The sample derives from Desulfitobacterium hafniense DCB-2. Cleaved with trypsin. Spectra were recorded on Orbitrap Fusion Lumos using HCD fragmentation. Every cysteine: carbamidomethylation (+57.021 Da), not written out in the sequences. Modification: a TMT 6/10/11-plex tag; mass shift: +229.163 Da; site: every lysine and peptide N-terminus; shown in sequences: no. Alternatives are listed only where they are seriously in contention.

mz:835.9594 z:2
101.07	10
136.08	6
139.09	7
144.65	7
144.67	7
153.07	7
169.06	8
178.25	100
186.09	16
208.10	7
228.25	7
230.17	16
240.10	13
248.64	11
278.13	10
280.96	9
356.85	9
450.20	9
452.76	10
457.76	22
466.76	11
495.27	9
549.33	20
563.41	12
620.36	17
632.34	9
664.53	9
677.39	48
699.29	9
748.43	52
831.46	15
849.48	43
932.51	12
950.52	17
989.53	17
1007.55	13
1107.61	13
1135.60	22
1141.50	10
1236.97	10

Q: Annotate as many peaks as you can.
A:
ion	m/z
b3+	549.33
b4+	620.36
b5+	677.39
b6+	748.43
b7+	849.48
b8+	950.52
b9+	1007.55
b10+	1135.60
b7-H2O+	831.46
b8-H2O+	932.51
b9-H2O+	989.53
a10+	1107.61
int GQ	186.09
immonium Q	101.07
immonium Y	136.08
cleaved tag	230.17

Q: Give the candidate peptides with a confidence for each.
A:
1. TAFAGATTGQQLLY (secure)

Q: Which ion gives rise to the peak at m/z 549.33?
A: The ion b3+ gives the peak at m/z 549.33; it corresponds to the first 3 residues (TAF), charge 1+.

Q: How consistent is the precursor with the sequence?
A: The theoretical value, m/z 835.9512, yields a relative error of +9.8 ppm.

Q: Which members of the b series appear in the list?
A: b3, b4, b5, b6, b7, b8, b9 and b10.

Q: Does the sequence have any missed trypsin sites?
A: Missed cleavages: none.